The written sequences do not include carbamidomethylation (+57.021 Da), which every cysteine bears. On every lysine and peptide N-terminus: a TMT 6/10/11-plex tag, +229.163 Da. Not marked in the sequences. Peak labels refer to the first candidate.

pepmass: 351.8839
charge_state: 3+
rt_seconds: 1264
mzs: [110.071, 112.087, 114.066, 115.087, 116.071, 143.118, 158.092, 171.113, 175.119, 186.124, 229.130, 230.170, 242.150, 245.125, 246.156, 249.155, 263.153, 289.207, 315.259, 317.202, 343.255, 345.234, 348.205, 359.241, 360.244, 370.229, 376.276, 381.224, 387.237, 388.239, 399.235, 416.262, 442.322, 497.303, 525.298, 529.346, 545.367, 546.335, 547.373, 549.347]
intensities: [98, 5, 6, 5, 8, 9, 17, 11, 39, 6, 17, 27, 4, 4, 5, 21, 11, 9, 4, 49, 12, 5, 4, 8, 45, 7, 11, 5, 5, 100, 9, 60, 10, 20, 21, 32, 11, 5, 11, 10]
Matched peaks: Imm-H (110.071); Imm-R-NH3 (112.087); int LG-CO (143.118); y1-NH3 (158.092); int LG (171.113); y1 (175.119); y2-NH3 (229.130); cleaved tag (230.170); int GLA (242.150); y2 (246.156); b3 2+ (263.153); a1 (289.207); b1 (317.202); b5 2+ (348.205); y3 (359.241); a2 (360.244); b2-H2O (370.229); b2 (388.239); y4-NH3 (399.235); y4 (416.262); a3 (497.303); b3 (525.298); y5 (529.346)
Match: SAHLGLAR
Est. probability: 99%
Explained intensity: 81%
Bond coverage: 7 of 7
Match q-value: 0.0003
Precursor neutral mass: 1052.630 Da
Stretches of unproven order: none

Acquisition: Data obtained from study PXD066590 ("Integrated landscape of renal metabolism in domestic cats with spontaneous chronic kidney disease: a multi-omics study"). Derived from Felis catus. Sample details: material: kidney medulla. The proteins were cleaved with trypsin. Run on Orbitrap Fusion Lumos.